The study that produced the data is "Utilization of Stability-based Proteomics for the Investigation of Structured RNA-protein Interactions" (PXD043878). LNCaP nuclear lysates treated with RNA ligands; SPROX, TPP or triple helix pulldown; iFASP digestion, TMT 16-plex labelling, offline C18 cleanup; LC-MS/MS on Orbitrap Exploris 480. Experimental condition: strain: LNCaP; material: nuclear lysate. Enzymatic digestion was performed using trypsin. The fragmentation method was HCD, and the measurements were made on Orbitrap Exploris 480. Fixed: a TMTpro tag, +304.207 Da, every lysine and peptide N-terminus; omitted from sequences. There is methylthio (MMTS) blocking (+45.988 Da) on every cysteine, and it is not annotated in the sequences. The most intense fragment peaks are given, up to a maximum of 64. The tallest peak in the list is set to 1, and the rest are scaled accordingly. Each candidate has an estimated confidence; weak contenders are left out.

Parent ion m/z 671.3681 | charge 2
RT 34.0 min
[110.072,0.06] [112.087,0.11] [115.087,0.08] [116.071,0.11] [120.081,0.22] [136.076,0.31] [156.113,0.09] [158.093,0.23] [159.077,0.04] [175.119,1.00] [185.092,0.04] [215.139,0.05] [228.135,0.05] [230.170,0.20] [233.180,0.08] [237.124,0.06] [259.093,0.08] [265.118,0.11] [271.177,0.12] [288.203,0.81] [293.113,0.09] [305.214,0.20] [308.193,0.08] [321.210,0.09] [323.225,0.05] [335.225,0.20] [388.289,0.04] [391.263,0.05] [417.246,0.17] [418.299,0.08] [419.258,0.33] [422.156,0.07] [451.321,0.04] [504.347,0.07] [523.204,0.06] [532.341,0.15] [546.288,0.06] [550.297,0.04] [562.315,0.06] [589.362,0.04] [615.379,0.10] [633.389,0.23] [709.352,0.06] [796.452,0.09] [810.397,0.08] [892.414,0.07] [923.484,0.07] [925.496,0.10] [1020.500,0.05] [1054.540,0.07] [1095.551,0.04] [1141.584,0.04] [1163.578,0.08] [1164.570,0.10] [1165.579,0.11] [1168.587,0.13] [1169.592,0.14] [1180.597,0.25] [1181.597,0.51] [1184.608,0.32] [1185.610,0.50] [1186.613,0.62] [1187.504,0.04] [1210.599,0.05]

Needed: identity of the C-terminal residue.
It is arginine (R).

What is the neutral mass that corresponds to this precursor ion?
1340.722 Da, the result of (m/z minus 1.00728) times 2.

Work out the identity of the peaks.
y1+ = 175.119 | y2+ = 288.203 | y3+ = 417.246 | y4+ = 546.288 | y5+ = 709.352 | y6+ = 810.397 | y7+ = 923.484 | b1+ = 419.258 | b2+ = 532.341 | b3+ = 633.389 | b4+ = 796.452 | b5+ = 925.496 | b6+ = 1054.540 | y1-NH3+ = 158.093 | y2-NH3+ = 271.177 | b3-H2O+ = 615.379 | a1+ = 391.263 | a2+ = 504.347 | int(IT) = 215.139 | int(TY-CO) = 237.124 | int(EE) = 259.093 | int(TY) = 265.118 | int(YE) = 293.113 | int(YEE) = 422.156 | int(TYEE) = 523.204 | imm R-NH3 = 112.087 | imm Y = 136.076 | tag ion = 305.214

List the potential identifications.
NITYEELR [99%]

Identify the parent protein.
OCIA domain-containing protein 1 (OCIAD1, Q9NX40), residues 196 to 203.

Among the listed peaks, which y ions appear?
y1, y2, y3, y4, y5, y6 and y7.

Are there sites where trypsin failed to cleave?
No, none.

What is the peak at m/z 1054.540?
The peak at m/z 1054.540 is b6+: the first 6 residues (NITYEE), charge 1+.